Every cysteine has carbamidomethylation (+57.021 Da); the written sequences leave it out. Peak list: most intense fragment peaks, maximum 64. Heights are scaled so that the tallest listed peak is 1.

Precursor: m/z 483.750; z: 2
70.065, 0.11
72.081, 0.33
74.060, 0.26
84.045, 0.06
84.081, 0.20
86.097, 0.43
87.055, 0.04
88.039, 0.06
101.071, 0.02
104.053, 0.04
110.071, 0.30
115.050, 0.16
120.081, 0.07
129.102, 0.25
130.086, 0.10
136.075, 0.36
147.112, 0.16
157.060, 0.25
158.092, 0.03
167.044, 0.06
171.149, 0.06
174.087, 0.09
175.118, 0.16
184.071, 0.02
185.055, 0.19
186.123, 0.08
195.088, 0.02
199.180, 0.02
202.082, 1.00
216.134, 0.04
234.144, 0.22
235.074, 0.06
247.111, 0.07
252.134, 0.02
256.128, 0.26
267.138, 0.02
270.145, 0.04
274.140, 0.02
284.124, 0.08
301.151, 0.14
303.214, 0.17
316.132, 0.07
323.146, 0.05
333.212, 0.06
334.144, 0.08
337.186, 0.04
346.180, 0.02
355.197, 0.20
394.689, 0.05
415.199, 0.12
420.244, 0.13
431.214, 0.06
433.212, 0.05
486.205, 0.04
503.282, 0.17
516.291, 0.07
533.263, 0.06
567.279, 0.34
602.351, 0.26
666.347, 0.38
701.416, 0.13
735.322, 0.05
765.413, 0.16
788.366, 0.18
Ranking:
  SNVVM[Oxidation]SVSK, 99%
Molecular formula: C39H71N11O15S
Theoretical neutral mass: 965.4852 Da
Bonds covered: 7 of 8
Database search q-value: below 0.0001
Order not fixed by the main ion series: S1-N2
Peak annotations:
147.112 → y1+
234.144 → y2+
333.212 → y3+
420.244 → y4+
567.279 → y5+
666.347 → y6+
765.413 → y7+
202.082 → b2+
301.151 → b3+
129.102 → y1-H2O+
130.086 → y1-NH3+
216.134 → y2-H2O+
503.282 → y5-CH4SO+
602.351 → y6-CH4SO+
701.416 → y7-CH4SO+
184.071 → b2-H2O+
185.055 → b2-NH3+
284.124 → b3-NH3+
174.087 → a2+
256.128 → int SVS-H2O
274.140 → int SVS
316.132 → int VM[Oxidation]S-H2O
334.144 → int VM[Oxidation]S
346.180 → int VVM[Oxidation]
433.212 → int VVM[Oxidation]S
72.081 → imm(V)
84.081 → imm(K-NH3)
87.055 → imm(N)
104.053 → imm(M)

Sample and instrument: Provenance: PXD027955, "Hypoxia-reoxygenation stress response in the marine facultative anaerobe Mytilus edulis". Sample from Mytilus edulis. The study tests how isolated mitochondria of the blue mussel respond to acute hypoxia-reoxygenation stress (10 min anoxia then 15 min reoxygenation) compared with normoxic controls. Enriched mitochondrial phosphoproteins were analysed by label-free LC-MS/MS in five biological replicates per condition. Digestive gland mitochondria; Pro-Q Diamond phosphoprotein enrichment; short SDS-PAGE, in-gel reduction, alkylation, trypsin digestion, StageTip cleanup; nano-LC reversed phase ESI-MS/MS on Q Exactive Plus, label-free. Experimental condition: material: digestive gland mitochondria; extract: phosphoprotein enrichment; treatment: normoxic control. Digestion: trypsin.